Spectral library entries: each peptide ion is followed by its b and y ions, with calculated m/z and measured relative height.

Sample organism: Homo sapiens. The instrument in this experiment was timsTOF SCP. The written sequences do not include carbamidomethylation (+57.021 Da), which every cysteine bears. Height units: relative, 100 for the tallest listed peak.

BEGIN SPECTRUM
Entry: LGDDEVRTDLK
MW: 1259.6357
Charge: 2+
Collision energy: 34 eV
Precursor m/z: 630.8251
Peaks
(260.20, 100) <y2>
(286.14, 96) <b3>
(401.17, 44) <b4>
(476.27, 54) <y4>
(530.21, 55) <b5>
(632.37, 38) <y5>
(731.44, 86) <y6>
(785.38, 62) <b7>
(860.48, 49) <y7>
(975.51, 28) <y8>
(1001.45, 90) <b9>
(1090.54, 15) <y9>
(1114.54, 25) <b10>
(1147.56, 32) <y10>
END SPECTRUM

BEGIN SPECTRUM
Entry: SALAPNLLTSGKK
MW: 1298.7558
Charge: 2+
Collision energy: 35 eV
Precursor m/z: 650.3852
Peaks
(272.16, 49) <b3>
(332.23, 62) <y3>
(343.20, 100) <b4>
(419.26, 66) <y4>
(440.25, 47) <b5>
(520.31, 97) <y5>
(633.39, 78) <y6>
(667.38, 48) <b7>
(746.48, 66) <y7>
(860.52, 70) <y8>
(957.57, 62) <y9>
(1028.61, 40) <y10>
END SPECTRUM

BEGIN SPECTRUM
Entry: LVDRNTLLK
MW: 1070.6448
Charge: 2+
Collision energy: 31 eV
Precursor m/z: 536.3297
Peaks
(260.20, 100) <y2>
(373.28, 39) <y3>
(484.29, 40) <b4>
(588.37, 24) <y5>
(598.33, 46) <b5>
(699.38, 53) <b6>
(812.46, 97) <b7>
(859.50, 27) <y7>
(925.55, 55) <b8>
(958.57, 17) <y8>
END SPECTRUM

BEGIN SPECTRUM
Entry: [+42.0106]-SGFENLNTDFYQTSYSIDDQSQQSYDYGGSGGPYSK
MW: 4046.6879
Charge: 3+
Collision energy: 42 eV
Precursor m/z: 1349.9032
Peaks
(463.18, 100) <b4>
(494.26, 52) <y4>
(551.28, 30) <y5>
(577.23, 30) <b5>
(608.30, 97) <y6>
(625.77, 6) <y12 2+>
(690.31, 54) <b6>
(695.34, 39) <y7>
(752.36, 51) <y8>
(804.35, 64) <b7>
(809.38, 58) <y9>
(840.86, 75) <y16 2+>
(905.40, 70) <b8>
(972.44, 59) <y10>
(1019.92, 41) <y19 2+>
(1020.43, 42) <b9>
(1076.46, 30) <y20 2+>
(1087.47, 58) <y11>
(1119.97, 6) <y21 2+>
(1167.50, 44) <b10>
(1201.51, 52) <y22 2+>
(1245.02, 62) <y23 2+>
(1295.55, 50) <y24 2+>
(1337.56, 35) <y13>
(1559.66, 41) <b13>
(1622.68, 47) <y29 2+>
(1646.70, 25) <b14>
(1679.70, 22) <y30 2+>
END SPECTRUM

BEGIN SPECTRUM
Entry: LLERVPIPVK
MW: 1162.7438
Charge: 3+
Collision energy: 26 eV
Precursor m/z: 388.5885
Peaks
(246.18, 41) <y2>
(343.23, 77) <y3>
(456.32, 39) <y4>
(469.30, 71) <y8 2+>
(512.32, 73) <b4>
(525.84, 81) <y9 2+>
(611.39, 58) <b5>
(708.44, 100) <b6>
(808.54, 35) <y7>
(821.52, 47) <b7>
(937.58, 62) <y8>
END SPECTRUM

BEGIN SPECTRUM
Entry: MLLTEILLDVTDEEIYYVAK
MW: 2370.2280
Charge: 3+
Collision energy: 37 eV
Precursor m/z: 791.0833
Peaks
(245.13, 23) <b2>
(317.22, 75) <y3>
(358.22, 77) <b3>
(480.28, 100) <y4>
(588.31, 70) <b5>
(643.34, 20) <y5>
(665.33, 98) <y11 2+>
(701.39, 55) <b6>
(756.43, 52) <y6>
(814.47, 8) <b7>
(885.47, 26) <y7>
(1042.59, 27) <b9>
(1120.60, 64) <y19 2+>
(1230.59, 54) <y10>
END SPECTRUM

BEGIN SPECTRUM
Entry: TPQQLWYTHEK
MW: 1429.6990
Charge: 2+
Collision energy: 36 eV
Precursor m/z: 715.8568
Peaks
(276.16, 49) <y2>
(413.21, 50) <y3>
(455.22, 16) <b4>
(514.26, 35) <y4>
(568.31, 100) <b5>
(677.33, 44) <y5>
(754.39, 17) <b6>
(863.40, 60) <y6>
(917.45, 24) <b7>
(976.49, 25) <y7>
(1104.55, 33) <y8>
(1232.61, 24) <y9>
END SPECTRUM

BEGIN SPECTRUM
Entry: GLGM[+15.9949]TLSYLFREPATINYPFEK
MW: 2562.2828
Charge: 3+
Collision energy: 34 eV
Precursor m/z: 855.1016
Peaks
(228.13, 46) <b3>
(375.17, 50) <b4>
(476.22, 25) <b5>
(520.28, 37) <y4>
(589.30, 80) <b6>
(590.31, 100) <y10 2+>
(628.33, 52) <b11 2+>
(692.85, 51) <b12 2+>
(806.41, 48) <y13 2+>
(839.40, 14) <b8>
(862.95, 46) <y14 2+>
(910.47, 30) <y7>
(944.49, 23) <y15 2+>
(988.00, 38) <y16 2+>
(1011.51, 16) <y8>
(1044.54, 62) <y17 2+>
(1095.07, 49) <y18 2+>
END SPECTRUM

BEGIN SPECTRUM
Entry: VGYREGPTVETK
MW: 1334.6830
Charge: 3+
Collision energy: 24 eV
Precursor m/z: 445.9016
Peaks
(248.16, 16) <y2>
(289.16, 25) <y5 2+>
(337.69, 15) <y6 2+>
(377.20, 12) <y3>
(430.72, 8) <b8 2+>
(476.26, 13) <b4>
(476.27, 24) <y4>
(508.77, 19) <y9 2+>
(544.77, 20) <b10 2+>
(577.32, 20) <y5>
(590.30, 30) <y10 2+>
(618.81, 100) <y11 2+>
(662.33, 17) <b6>
(674.37, 13) <y6>
(731.39, 13) <y7>
(860.43, 9) <b8>
(860.44, 14) <y8>
(959.49, 14) <b9>
(1088.54, 7) <b10>
END SPECTRUM

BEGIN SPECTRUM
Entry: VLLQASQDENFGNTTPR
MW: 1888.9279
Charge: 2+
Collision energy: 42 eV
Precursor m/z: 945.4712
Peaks
(272.17, 29) <y2>
(326.24, 100) <b3>
(373.22, 71) <y3>
(454.30, 43) <b4>
(474.27, 8) <y4>
(525.34, 74) <b5>
(588.31, 65) <y5>
(612.37, 45) <b6>
(645.33, 52) <y6>
(740.43, 27) <b7>
(792.40, 46) <y7>
(855.46, 26) <b8>
(906.44, 50) <y8>
(1035.49, 55) <y9>
(1150.51, 53) <y10>
END SPECTRUM

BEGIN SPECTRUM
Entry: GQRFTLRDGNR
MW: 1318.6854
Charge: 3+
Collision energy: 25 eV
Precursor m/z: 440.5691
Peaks
(342.19, 24) <b3>
(346.18, 59) <y3>
(352.20, 14) <b6 2+>
(365.70, 12) <y6 2+>
(416.23, 86) <y7 2+>
(461.21, 75) <y4>
(487.76, 80) <b8 2+>
(489.26, 45) <b4>
(489.76, 28) <y8 2+>
(516.27, 100) <b9 2+>
(573.29, 73) <b10 2+>
(590.30, 38) <b5>
(703.39, 34) <b6>
END SPECTRUM

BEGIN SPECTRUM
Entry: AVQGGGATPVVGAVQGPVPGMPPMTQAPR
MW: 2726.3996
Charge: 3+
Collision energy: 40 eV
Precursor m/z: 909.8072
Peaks
(272.17, 28) <y2>
(299.17, 29) <b3>
(343.21, 62) <y3>
(356.19, 92) <b4>
(413.21, 17) <b5>
(449.23, 100) <y8 2+>
(541.27, 36) <b7>
(572.32, 29) <y5>
(591.79, 56) <y11 2+>
(642.32, 51) <b8>
(689.85, 32) <y13 2+>
(703.36, 32) <y6>
(718.36, 28) <y14 2+>
(782.39, 42) <y15 2+>
(800.41, 29) <y7>
(831.93, 57) <y16 2+>
(838.44, 26) <b10>
(867.44, 21) <y17 2+>
(895.96, 25) <y18 2+>
(897.46, 44) <y8>
(937.51, 26) <b11>
(994.53, 33) <b12>
(1043.55, 45) <y21 2+>
(1065.57, 37) <b13>
(1085.52, 14) <y10>
(1164.64, 24) <b14>
(1182.58, 33) <y11>
(1292.70, 14) <b15>
(1349.72, 13) <b16>
END SPECTRUM

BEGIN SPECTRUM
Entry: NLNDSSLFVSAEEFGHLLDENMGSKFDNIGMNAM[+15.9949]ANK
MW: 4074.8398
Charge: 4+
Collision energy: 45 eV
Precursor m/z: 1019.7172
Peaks
(228.13, 99) <b2>
(457.20, 53) <b4>
(479.23, 77) <y4>
(544.24, 55) <b5>
(550.27, 38) <y5>
(664.31, 69) <y6>
(744.35, 71) <b7>
(852.37, 38) <y8>
(965.45, 100) <y9>
(990.49, 33) <b9>
END SPECTRUM